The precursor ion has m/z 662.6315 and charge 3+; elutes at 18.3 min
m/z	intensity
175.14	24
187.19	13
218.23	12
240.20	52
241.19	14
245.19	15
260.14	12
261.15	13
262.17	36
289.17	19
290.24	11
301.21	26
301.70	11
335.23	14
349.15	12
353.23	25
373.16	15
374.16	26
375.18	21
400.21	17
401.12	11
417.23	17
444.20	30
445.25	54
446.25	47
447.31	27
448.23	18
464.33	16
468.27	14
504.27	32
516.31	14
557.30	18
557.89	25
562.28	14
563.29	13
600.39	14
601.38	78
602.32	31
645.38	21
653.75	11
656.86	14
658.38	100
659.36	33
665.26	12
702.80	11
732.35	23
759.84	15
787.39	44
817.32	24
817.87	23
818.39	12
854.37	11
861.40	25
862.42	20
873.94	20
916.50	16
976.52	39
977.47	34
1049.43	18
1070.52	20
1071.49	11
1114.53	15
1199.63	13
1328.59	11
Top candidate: (pyro)-QKIDDRDSEEEGPSNQR
Confidence: 99%
Formula: C78H124N26O35
Precursor mass error: +0.2 ppm
Backbone bonds with an ion: 13 of 16
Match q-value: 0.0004
Protein: ATP-dependent RNA helicase DDX54 (Ddx54, Q8K4L0)
Residues: 767-783
Species: Mus musculus
Identified fragments: y1 (175.14), b2 (240.20), y5++ (301.21), b3-H2O (335.23), b3 (353.23), y3-NH3 (400.21), y3 (417.23), b4 (468.27), y4 (504.27), y10-H2O++ (557.89), b15+++ (562.28), b10++ (600.39), y5 (601.38), y5 isotope (602.32), precursor-H2O+++ (656.86), y6 (658.38), y6 isotope (659.36), b11++ (665.26), y12++ (702.80), y13++ (759.84), y7 (787.39), y14++ (817.32), b7 (854.37), y15++ (873.94), y8 (916.50), b9 (1070.52), b9 isotope (1071.49), y10-H2O (1114.53), b10 (1199.63), b11 (1328.59)

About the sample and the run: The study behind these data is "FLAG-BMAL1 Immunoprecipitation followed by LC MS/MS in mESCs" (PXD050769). Material from Mus musculus was analysed. Peptides were generated by digestion with trypsin. Spectra from LTQ Orbitrap, fragmentation method HCD. Expect fragment mass errors of up to 0.5 m/z.